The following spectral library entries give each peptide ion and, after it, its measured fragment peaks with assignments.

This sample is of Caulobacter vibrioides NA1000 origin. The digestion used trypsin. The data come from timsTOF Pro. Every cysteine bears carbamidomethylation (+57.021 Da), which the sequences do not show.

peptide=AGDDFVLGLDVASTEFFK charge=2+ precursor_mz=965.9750
357.175: 7.82
359.120: 17.30 "b4"
362.170: 19.02 "DFV internal"
413.167: 10.20
433.211: 11.06
435.149: 7.86 "GDDF internal"
440.179: 8.03
441.249: 12.98 "y3"
460.183: 17.61
478.192: 30.49 "a5"
488.175: 9.08 "b5-H2O"
488.219: 6.29
506.186: 43.68 "b5"
534.217: 14.53
559.246: 15.42
560.230: 12.70
570.296: 7.82 "y4"
577.259: 36.11 "a6"
587.245: 20.08 "b6-H2O"
605.256: 98.78 "b6"
619.268: 7.42
671.337: 11.89 "y5"
673.318: 13.48
690.343: 23.23 "a7"
700.331: 16.33 "b7-H2O"
718.340: 57.32 "b7"
758.372: 29.76 "y6"
775.356: 21.46 "b8"
829.407: 28.44 "y7"
888.442: 23.55 "b9"
928.478: 21.12 "y8"
1003.464: 8.87 "b10"
1043.503: 46.70 "y9"
1156.593: 14.17 "y10"
1213.611: 57.96 "y11"
1326.693: 35.74 "y12"
1424.768: 7.51
1912.922: 8.49
1930.941: 100.00 "parent"
1931.079: 6.89
Probability: 0.99

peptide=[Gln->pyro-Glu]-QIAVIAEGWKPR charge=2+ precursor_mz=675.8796
244.123: 4.52
268.164: 6.43 "a3"
296.158: 4.93 "b3"
297.199: 5.22
353.185: 7.54
359.153: 4.42
367.236: 21.91 "a4"
395.229: 48.95 "b4"
400.264: 13.46 "y3"
433.287: 8.84
455.224: 4.52
458.267: 5.03
478.772: 14.77 "y8++"
480.321: 7.64 "a5"
508.318: 16.28 "b5"
509.244: 5.83
530.280: 4.52
532.248: 4.32
555.289: 3.42
564.831: 11.05
569.783: 6.63
579.347: 5.93 "b6"
580.350: 9.25
626.336: 3.62 "y5-NH3"
643.366: 28.64 "y5"
646.828: 5.22
647.340: 4.72
651.315: 4.62
667.380: 5.83
696.275: 5.93
700.380: 3.72
750.389: 3.62
772.407: 58.50 "y6"
794.454: 4.93
843.453: 76.66 "y7"
898.417: 5.63
956.536: 59.62 "y8"
957.500: 7.54
1055.594: 6.43 "y9"
1350.754: 100.00 "parent"
Probability: 0.99